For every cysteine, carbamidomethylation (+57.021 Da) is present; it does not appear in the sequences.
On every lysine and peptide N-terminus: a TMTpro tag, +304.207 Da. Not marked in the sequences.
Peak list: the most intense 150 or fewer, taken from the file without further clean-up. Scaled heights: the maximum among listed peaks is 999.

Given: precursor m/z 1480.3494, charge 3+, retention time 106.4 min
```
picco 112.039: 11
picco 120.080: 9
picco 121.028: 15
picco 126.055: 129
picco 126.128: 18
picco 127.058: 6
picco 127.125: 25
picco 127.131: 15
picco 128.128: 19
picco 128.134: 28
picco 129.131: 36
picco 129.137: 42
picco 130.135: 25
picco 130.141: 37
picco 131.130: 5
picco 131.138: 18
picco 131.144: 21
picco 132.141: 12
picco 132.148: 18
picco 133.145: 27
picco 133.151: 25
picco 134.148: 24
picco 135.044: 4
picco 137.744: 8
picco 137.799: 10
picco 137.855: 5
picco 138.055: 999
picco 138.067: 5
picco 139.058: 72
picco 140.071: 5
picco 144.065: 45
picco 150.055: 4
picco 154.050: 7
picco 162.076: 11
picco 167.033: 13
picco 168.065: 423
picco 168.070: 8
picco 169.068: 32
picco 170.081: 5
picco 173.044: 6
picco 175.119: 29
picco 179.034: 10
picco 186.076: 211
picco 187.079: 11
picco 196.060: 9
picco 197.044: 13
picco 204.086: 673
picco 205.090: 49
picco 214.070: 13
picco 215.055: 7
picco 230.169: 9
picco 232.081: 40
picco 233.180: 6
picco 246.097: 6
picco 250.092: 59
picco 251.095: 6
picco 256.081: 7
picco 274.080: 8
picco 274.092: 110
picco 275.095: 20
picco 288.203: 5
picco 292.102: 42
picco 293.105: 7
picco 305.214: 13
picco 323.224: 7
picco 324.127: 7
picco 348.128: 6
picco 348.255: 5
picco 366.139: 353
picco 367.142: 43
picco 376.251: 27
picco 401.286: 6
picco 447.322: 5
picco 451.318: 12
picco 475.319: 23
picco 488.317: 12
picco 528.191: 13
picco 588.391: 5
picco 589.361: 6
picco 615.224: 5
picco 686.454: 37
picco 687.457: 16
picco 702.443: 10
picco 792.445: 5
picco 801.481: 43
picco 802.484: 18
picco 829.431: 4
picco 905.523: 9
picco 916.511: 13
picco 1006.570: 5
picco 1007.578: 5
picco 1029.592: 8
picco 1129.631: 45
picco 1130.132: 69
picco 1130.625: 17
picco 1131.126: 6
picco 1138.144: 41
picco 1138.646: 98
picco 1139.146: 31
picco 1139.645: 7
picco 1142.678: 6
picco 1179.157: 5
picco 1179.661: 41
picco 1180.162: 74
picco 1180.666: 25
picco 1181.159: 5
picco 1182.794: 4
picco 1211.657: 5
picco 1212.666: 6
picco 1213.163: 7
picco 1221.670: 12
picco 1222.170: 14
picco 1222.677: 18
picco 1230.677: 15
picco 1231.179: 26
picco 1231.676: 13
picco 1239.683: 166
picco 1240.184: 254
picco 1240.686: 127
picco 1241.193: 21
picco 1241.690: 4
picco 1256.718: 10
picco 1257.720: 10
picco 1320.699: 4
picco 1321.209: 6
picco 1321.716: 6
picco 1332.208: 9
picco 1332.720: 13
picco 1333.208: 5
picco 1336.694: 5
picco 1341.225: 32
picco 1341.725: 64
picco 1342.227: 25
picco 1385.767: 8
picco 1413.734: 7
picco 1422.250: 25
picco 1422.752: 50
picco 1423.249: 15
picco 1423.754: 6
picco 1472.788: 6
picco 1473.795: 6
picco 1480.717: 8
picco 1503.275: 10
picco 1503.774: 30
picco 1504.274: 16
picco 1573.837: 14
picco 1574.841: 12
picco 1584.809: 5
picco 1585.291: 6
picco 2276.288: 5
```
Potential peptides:
#1 AVN(HexNAc3Hex6NeuAc2)ITSENLIDDVVSLIR | high
PTMs: an N-glycan of composition HexNAc3Hex6NeuAc2 on N3
Formula: C175[13C]7H305N29[15N]2O94
Explained intensity: 77%
Bonds covered: 9 of 17
Organism: Homo sapiens
Precursor neutral mass: 4438.026 Da
Order taken from the database: N3-I4, T5-E7, N8-I10, S15-I17
Marked peaks:
reporter: 126.128
reporter: 127.125
reporter: 127.131
reporter: 128.128
reporter: 128.134
reporter: 129.131
reporter: 129.137
reporter: 130.135
reporter: 130.141
reporter: 131.138
reporter: 131.144
reporter: 132.141
reporter: 132.148
reporter: 133.145
reporter: 133.151
reporter: 134.148
ox HexNAc fragment: 138.055
ox HexNAc fragment M+1: 139.058
ox HexNAc fragment: 144.065
ox HexNAc-2H2O: 168.065
ox HexNAc-2H2O M+1: 169.068
y1: 175.119
ox HexNAc-H2O: 186.076
ox HexNAc-H2O M+1: 187.079
ox HexNAc: 204.086
ox HexNAc M+1: 205.090
ox NeuAc-H2O: 274.092
ox NeuAc-H2O M+1: 275.095
ox NeuAc: 292.102
ox NeuAc M+1: 293.105
tag ion: 305.214
ox HexHexNAc: 366.139
ox HexHexNAc M+1: 367.142
b1: 376.251
b2: 475.319
y4: 488.317
ox Hex2HexNAc: 528.191
y6: 686.454
y6 M+1: 687.457
y7: 801.481
y7 M+1: 802.484
y8: 916.511
Y0²⁺: 1138.144
Y0²⁺ M+1: 1138.646
Y0²⁺ M+2: 1139.146
Y0²⁺ M+3: 1139.645
y11-NH3: 1239.683
y11-NH3 M+1: 1240.686
y11-NH3 M+2: 1241.690
y11: 1256.718
y11 M+1: 1257.720
Y2²⁺: 1341.225
Y2²⁺ M+1: 1341.725
Y2²⁺ M+2: 1342.227
Y3²⁺: 1422.250
Y3²⁺ M+1: 1422.752
Y3²⁺ M+2: 1423.249
Y3²⁺ M+3: 1423.754
Y4²⁺: 1503.275
Y4²⁺ M+1: 1503.774
Y4²⁺ M+2: 1504.274
y14: 1573.837
y14 M+1: 1574.841

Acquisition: The biological material was derived from Homo sapiens. Digested with trypsin. Fragmentation was carried out by HCD, with Orbitrap Exploris 480 as the instrument.